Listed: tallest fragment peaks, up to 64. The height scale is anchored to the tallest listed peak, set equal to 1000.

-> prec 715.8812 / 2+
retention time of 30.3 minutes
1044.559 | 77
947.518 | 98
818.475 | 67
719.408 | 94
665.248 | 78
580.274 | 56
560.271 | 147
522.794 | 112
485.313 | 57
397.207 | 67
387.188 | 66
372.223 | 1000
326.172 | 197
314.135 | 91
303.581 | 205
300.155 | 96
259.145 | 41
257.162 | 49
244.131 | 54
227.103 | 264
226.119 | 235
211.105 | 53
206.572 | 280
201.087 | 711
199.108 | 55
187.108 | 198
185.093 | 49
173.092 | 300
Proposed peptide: AEVSPEVAYIPQK
Estimated probability: 99%
PTMs: none | Elemental formula: C65H103N15O21 | Error: +1.8 ppm | Share of listed intensity explained: 84% | Cleavages seen: 8 of 12 | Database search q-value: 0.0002 | Protein: S-layer protein (PFDSM3638_07005, A0A5C0XQN4) | Location: 488-500 | Species: Pyrococcus furiosus | Residues whose order the peaks leave open: A1-E2, A8-Y9, P11-K13
Peak identities: 173.092 a2; 185.093 int(SP); 187.108 int(VS); 199.108 int(PE-CO); 201.087 b2; 226.119 int(PQ); 227.103 int(PE); 257.162 y2-H2O; 300.155 b3; 314.135 int(SPE); 326.172 int(PEV); 372.223 y3; 387.188 b4; 397.207 int(PEVA); 485.313 y4; 522.794 y9++; 560.271 int(PEVAY); 719.408 y6; 818.475 y7; 947.518 y8; 1044.559 y9

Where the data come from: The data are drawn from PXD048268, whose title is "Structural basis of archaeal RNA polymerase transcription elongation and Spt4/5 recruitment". Species sampled: Pyrococcus furiosus. Sample conditions: strain: HisOnly; material: His-tag affinity eluate from cell lysate; genotype: plasmid expressing 6xHis-tag only; treatment: pulldown bait: His-tag only (control); time: 12 hours growth; medium: half-strength SME with yeast extract, peptone, pyruvate; setting: 95 °C, anaerobic. Proteins were digested with trypsin. Which instrument? Q Exactive HF.